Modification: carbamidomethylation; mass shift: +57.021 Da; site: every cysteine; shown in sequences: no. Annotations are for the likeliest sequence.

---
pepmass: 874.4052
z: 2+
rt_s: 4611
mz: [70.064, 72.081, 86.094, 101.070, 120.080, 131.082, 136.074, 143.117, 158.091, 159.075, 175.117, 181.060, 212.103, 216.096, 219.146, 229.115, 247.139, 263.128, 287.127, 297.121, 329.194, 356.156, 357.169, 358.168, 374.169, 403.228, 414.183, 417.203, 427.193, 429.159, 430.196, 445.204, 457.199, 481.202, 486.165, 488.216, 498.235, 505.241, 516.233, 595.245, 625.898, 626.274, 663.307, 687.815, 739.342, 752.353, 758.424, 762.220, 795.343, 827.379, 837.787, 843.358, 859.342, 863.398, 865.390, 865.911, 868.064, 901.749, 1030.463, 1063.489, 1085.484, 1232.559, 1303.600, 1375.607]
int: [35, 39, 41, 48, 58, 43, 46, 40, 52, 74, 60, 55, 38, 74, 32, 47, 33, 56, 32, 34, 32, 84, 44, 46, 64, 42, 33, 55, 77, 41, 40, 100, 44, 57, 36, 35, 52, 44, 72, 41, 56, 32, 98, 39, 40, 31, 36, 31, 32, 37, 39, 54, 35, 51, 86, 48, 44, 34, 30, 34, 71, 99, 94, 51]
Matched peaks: 175.117 -> y1+ +R | 403.228 -> y3+ +DL | 1085.484 -> y8+ | 1232.559 -> y9+ +F | 1303.600 -> y10+ +A | 687.815 -> y11++ +A | 159.075 -> b2+ +SA | 374.169 -> b4+ +SQ | 445.204 -> b5+ +A | 516.233 -> b6+ +A | 663.307 -> b7+ +F | 158.091 -> y1-NH3+ | 356.156 -> b4-H2O+ | 427.193 -> b5-H2O+ | 498.235 -> b6-H2O+ | 131.082 -> a2+ | 865.390 -> parent-H2O++ | 216.096 -> internal SQ | 358.168 -> internal ASQA | 86.094 -> Imm-L/I | 101.070 -> Imm-Q | 120.080 -> Imm-F | 136.074 -> Imm-Y
Best match: SASQAAFYNFEEDLR (99%)
Elemental formula: C77H110N20O27 | Calculated monoisotopic mass: 1746.7849 Da | Precursor mass error: +6.2 ppm | Intensity explained: 48% | Bonds covered: 7 of 14 | Protein: Leucine--tRNA ligase (leuS, I3R1P3) | Stretches of unproven order: S1-A2, S3-Q4, Y8-E12, D13-L14

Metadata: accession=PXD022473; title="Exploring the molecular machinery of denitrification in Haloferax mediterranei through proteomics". The biological source of the sample is Haloferax mediterranei ATCC 33500. The sample: strain: R-4 (ATCC 33500); material: membrane fraction (detergent micelles); genotype: wild type; treatment: anaerobic with 50 mM nitrate (denitrifying); time: 6 days anaerobic incubation; medium: 20% salt water with 0.5% yeast extract; extract: Triton X-100 solubilised membrane proteins; method: reversed-phase peptide LC, positive ESI QTOF, Auto MS/MS. The digestion used trypsin. Fragment ions were generated by CID.